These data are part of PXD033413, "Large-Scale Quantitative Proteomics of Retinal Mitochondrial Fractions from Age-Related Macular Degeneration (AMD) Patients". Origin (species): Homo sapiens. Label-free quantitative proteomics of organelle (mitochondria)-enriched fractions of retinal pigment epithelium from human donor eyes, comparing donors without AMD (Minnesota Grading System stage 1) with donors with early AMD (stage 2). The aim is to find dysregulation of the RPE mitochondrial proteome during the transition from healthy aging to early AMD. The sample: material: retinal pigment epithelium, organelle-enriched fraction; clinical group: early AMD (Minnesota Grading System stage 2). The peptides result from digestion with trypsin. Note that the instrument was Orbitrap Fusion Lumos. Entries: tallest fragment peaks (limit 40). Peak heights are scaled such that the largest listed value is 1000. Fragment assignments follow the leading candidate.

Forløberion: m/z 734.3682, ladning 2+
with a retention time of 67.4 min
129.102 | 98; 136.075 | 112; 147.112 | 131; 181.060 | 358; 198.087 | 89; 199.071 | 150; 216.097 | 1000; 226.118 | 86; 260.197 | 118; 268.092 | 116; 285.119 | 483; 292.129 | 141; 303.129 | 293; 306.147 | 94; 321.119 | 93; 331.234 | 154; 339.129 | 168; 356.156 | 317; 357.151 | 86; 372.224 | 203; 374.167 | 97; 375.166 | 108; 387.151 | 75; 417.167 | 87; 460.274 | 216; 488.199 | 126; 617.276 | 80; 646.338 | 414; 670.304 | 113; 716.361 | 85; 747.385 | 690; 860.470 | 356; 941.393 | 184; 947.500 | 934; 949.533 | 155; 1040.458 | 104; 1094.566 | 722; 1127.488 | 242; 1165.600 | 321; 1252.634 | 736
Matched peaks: 147.112: y1 +K, 260.197: y2 +L, 331.234: y3 +A, 460.274: y4 +E, 646.338: y6 +GE, 747.385: y7 +T, 860.470: y8 +I, 947.500: y9 +S, 1094.566: y10 +F, 1165.600: y11 +A, 1252.634: y12 +S, 216.097: b2 +SQ, 303.129: b3 +S, 374.167: b4 +A, 129.102: y1-H2O, 198.087: b2-H2O, 199.071: b2-NH3, 285.119: b3-H2O, 356.156: b4-H2O, 387.151: int. GEEA
Ranking:
#1 SQSAFSITGEEALK - 99%
Mods: none
Theoretical neutral mass: 1466.7253 Da
Protein: Rab effector MyRIP (MYRIP, Q8NFW9)
Residues: 293-306
Precursor neutral mass: 1466.722 Da
Residues the ladder does not order: S1-Q2, G9-E10